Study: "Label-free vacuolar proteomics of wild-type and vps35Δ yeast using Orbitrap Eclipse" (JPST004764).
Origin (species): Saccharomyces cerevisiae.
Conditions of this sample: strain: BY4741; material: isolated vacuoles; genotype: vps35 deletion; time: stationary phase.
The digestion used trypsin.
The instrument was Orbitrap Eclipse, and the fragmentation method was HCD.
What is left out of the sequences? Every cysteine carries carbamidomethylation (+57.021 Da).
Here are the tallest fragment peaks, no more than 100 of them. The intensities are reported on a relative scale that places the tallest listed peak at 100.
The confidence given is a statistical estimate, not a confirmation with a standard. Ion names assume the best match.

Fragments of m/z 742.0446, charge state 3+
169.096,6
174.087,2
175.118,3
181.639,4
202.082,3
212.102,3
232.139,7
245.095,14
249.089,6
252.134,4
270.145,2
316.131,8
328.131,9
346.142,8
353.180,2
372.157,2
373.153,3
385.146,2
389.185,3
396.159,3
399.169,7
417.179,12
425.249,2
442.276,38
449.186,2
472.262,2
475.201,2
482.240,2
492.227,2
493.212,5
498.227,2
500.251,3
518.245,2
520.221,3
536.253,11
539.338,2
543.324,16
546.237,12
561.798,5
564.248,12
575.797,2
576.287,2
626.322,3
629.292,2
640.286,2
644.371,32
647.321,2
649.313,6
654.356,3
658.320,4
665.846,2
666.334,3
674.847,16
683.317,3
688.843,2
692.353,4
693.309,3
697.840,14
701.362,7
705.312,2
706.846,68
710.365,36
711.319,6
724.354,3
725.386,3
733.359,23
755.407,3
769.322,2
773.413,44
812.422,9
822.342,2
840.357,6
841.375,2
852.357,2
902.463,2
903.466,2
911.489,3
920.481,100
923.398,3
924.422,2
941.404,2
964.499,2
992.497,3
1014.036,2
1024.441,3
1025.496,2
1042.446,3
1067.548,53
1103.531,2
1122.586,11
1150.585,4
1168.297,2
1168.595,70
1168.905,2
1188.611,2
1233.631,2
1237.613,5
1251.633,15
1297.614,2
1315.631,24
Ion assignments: no ion series assigned
Rank 1: none found